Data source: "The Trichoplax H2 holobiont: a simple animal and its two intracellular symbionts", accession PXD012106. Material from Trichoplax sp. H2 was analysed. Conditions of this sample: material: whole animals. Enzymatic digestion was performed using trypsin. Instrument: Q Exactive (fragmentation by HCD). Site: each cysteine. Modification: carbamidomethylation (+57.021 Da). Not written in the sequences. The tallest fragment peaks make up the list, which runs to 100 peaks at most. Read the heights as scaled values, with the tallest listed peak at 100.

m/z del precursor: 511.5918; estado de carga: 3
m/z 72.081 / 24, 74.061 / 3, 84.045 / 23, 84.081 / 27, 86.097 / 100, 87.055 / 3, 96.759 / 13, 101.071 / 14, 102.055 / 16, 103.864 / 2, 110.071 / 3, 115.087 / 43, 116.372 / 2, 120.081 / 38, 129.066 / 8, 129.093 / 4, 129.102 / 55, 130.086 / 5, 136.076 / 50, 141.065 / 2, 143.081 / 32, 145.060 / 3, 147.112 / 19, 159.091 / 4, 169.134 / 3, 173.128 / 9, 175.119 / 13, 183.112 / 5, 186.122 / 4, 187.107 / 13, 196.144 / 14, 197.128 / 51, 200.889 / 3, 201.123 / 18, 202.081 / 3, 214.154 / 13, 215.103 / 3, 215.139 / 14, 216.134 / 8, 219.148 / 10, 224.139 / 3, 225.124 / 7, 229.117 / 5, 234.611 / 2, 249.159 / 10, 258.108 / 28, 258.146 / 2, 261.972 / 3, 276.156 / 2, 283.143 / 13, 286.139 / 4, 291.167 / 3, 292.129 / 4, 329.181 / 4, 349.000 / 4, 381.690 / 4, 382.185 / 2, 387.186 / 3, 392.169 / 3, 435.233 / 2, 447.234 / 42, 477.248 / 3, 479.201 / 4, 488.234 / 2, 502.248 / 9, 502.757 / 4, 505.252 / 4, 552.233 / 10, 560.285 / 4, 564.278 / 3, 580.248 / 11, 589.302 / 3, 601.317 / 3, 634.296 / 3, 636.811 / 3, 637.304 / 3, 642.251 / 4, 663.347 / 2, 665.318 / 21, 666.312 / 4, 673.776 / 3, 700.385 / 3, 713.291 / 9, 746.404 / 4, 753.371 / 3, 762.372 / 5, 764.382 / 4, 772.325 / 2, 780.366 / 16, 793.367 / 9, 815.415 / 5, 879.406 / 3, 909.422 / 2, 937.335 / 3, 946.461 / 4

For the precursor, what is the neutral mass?
1531.754 Da, from (m/z − 1.00728) × 3.

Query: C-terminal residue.
It is lysine (K).

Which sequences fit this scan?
{"EIESKPSPTSWGSK": 0.99}

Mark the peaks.
74.061: y1^2
84.045: E-H2O immonium
84.081: K-NH3 immonium
86.097: L/I immonium
102.055: a1
129.102: y1-H2O
130.086: y1-NH3
147.112: y1
159.091: W immonium
215.139: a2
216.134: y2-H2O
225.124: b2-H2O
291.167: y3
381.690: y7^2
477.248: y4
564.278: y5
636.811: y12-H2O^2
637.304: y12-NH3^2
665.318: y6
753.371: b7-H2O
762.372: y7
946.461: y9
Looks chimeric with: LDGTELCGR/2 at m/z 510.74, with y1 175.119, b2 229.117, b3 286.139, b4 387.186, y3 392.169, y4 505.252, y5 634.296